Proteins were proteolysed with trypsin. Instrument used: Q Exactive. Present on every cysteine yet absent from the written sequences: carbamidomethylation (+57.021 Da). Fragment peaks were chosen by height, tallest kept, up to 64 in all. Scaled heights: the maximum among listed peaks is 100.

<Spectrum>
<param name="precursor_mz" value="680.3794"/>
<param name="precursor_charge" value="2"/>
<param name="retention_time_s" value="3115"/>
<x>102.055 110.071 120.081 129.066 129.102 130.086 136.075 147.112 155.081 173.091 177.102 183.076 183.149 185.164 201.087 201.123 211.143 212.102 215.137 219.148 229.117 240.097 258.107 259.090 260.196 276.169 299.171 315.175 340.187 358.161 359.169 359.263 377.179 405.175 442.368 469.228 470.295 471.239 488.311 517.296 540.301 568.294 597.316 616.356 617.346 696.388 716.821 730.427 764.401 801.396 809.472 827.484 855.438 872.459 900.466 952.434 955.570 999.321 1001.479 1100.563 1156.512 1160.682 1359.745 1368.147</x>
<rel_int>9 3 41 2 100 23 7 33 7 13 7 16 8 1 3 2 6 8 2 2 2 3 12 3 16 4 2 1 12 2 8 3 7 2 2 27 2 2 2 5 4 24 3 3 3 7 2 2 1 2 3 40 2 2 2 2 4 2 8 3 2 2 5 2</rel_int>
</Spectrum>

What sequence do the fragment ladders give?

The precursor ion (m/z 680.3794, charge 2+) has a neutral mass of 1358.744 Da.

The y series goes from the C-terminus, and its starting value is water plus a proton (19.018):
y1 147.112: +128.094 = K
y2 260.196: +113.084 = L/I
y3 359.263: +99.067 = V
y4 488.311: +129.048 = E
y5 617.346: +129.035 = E
y6 730.427: +113.081 = L/I
y7 827.484: +97.057 = P
y8 955.570: +128.086 = K
From the last y ion up to MH+: 404.18 = a gap that this step does not resolve

We read the b series from the N-terminus, starting from a proton (1.007):
b2 201.087: +200.080 = a mass that would fit A + E
b3 258.107: +57.020 = G
b4 405.175: +147.068 = F
b 872.459: +467.284 = a gap that this step does not resolve
b 1100.563: +228.104 = a mass that would fit D + L/I, or E + V, or M + P, or N + N
MH+ - H2O - last b ion: 241.18 = a mass that would fit K + L/I

So far the sequence reads [gap 200.080]GFKPLEEVLK, with masses in place of the unread parts. L is written for L/I.

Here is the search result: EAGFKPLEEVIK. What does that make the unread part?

Gap 200.080 -> EA (200.080)
Its calculated mass is 1358.745 Da, and the precursor gives 1358.744.

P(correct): 0.99
Labelled peaks:
* 129.10 = y1-H2O
* 120.08 = imm(F)
* 827.48 = y7
* 147.11 = y1
* 469.23 = int(PLEE)
* 568.29 = int(PLEEV)
* 130.09 = y1-NH3
* 183.08 = b2-H2O
* 260.20 = y2
* 173.09 = a2
* 340.19 = int(PLE)
* 258.11 = b3
* 102.06 = a1
* 1001.48 = b9
* 183.15 = int(PL-CO)
* 377.18 = a4
* 211.14 = int(PL)
* 1359.75 = precursor
* 955.57 = y8
* 276.17 = int(FK)
* 201.09 = b2
* 617.35 = y5
* 809.47 = y7-H2O
* 240.10 = b3-H2O
* 259.09 = int(EE)
* 359.26 = y3
* 1100.56 = b10
* 201.12 = int(EV-CO)
* 488.31 = y4
* 229.12 = int(EV)
* 405.18 = b4
* 470.30 = y4-H2O
* 730.43 = y6
* 855.44 = b8-NH3
* 872.46 = b8
* 471.24 = int(LEEV)
* 358.16 = int(EEV)
* 129.07 = int(AG)